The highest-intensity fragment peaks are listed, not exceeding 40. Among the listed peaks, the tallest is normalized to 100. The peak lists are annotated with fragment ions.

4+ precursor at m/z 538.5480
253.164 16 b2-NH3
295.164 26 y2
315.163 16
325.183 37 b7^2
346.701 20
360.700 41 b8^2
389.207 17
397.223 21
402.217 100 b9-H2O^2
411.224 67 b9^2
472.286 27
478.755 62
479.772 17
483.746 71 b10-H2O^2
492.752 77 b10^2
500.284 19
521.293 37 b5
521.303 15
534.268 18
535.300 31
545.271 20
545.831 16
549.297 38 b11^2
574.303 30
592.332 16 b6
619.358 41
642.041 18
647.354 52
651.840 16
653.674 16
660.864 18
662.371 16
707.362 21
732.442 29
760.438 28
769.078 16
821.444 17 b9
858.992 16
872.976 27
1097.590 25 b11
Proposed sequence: LRGGHAGATYIFGKSGGLILY
Conf.: 90%
Elemental formula: C100H155N27O26
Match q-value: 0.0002
Source protein: Neurexin-3-beta (Nrxn3, Q8C985)
Residues: 76-96
Taxon: Mus musculus
Observed mass: 2150.163 Da
Residues whose order the peaks leave open: L1-H5, F12-I19, L20-Y21

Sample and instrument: The sample material stems from Mus musculus. Conditions of this sample: material: cerebellum; extract: endogenous peptide extract. The experiment did not involve protease digestion of the sample. Data acquired on timsTOF HT.